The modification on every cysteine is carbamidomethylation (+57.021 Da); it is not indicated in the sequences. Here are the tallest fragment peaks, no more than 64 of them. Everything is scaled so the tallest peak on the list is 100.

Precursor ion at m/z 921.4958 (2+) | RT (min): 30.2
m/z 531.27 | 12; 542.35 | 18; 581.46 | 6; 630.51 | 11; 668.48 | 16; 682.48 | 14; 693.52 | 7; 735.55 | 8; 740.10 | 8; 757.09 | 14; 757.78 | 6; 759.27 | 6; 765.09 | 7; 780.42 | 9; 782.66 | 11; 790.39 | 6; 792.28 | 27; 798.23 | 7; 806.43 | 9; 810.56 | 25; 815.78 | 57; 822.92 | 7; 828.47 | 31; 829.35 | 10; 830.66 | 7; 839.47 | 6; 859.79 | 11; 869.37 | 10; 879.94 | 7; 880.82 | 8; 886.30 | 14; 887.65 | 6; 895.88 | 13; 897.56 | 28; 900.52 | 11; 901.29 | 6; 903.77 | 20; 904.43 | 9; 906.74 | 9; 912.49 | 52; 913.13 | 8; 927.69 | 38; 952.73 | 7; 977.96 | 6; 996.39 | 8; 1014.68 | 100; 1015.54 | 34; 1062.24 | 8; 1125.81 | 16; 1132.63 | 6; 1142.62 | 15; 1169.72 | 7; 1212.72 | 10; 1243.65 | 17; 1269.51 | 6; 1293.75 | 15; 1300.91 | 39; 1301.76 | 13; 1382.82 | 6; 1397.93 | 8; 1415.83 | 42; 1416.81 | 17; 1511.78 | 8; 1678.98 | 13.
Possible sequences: {"LVTIDGTQSPAEVAEAIK": "99%"}
PTMs: none; Calculated mass: 1840.9782 Da; Mass error: -0.6 ppm; Explained intensity: 66%; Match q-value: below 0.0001; Protein match: Adenylate kinase (adk, A0AAC9QT25); Position in protein: 192-209; Precursor neutral mass: 1840.977 Da
Interpreted peaks: 531.27 y5 | 542.35 b5 | 581.46 b6-H2O | 630.51 y6 | 682.48 b7-H2O | 759.27 y7 | 765.09 y15 2+ | 810.56 b8-H2O | 815.78 y16 2+ | 828.47 b8 | 829.35 b8 isotope | 830.66 y8 | 887.65 a9 | 897.56 b9-H2O | 912.49 precursor-H2O 2+ | 927.69 y9 | 1014.68 y10 | 1015.54 y10 isotope | 1142.62 y11 | 1212.72 b12 | 1243.65 y12 | 1293.75 b13-H2O | 1300.91 y13 | 1301.76 y13 isotope | 1382.82 b14 | 1415.83 y14 | 1416.81 y14 isotope | 1511.78 b15 | 1678.98 b17-NH3

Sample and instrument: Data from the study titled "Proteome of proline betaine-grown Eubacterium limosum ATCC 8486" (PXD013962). The sample originates from Eubacterium limosum. Conditions of this sample: strain: ATCC 8486; material: cells; medium: defined medium with 50 mM proline betaine; treatment: growth substrate proline betaine. The proteins were cleaved with trypsin. Source instrument: Orbitrap Fusion. Fragment masses are of low resolution, good to about 0.5 m/z.